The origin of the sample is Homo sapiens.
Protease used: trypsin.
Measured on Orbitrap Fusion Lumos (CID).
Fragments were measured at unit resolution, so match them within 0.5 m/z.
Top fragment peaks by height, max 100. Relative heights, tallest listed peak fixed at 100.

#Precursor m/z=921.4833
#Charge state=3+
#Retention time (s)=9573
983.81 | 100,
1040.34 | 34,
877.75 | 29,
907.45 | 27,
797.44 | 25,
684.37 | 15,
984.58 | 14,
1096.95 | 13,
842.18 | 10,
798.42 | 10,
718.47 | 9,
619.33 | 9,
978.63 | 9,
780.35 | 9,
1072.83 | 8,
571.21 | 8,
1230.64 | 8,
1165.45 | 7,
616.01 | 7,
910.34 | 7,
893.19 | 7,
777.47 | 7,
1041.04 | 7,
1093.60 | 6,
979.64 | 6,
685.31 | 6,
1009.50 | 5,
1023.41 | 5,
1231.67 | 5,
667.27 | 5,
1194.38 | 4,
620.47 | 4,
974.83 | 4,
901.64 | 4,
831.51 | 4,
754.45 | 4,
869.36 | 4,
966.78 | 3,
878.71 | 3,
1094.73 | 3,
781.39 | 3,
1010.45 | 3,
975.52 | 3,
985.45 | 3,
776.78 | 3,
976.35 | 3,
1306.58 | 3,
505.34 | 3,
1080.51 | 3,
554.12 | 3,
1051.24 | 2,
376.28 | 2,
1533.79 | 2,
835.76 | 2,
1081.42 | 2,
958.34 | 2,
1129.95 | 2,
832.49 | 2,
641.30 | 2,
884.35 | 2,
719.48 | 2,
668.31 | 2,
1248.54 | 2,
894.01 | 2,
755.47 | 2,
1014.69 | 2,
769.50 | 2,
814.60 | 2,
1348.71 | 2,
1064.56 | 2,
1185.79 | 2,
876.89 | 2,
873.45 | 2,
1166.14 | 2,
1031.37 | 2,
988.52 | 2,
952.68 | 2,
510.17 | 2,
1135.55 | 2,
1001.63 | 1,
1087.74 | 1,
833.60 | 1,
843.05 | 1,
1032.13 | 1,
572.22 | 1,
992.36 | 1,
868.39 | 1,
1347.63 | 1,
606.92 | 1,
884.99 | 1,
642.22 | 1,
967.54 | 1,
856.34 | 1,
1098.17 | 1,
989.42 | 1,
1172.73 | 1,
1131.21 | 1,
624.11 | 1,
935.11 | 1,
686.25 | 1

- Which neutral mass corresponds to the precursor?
  Using (m/z − 1.00728) × 3, the mass is 2761.428 Da.

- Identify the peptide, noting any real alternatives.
  [TMT6plex]-YGM[Oxidation]SPYPGIDLSQVYDLLEK[TMT6plex], probable

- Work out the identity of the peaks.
  376.28 (y1); 1009.50 (y6); 619.33 (y8^2); 1040.34 (y16^2); 684.37 (b4); 877.75 (b14^2); 1072.83 (b17^2); 1023.41 (b7-H2O); 1080.51 (b8-H2O); 685.31 (b4 13C); 1010.45 (y6 13C); 1081.42 (b8-H2O 13C)

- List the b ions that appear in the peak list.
  b4, b14 and b17.

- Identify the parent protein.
  Tyrosine-protein kinase ABL2 (ABL2, P42684), residues 481 to 500.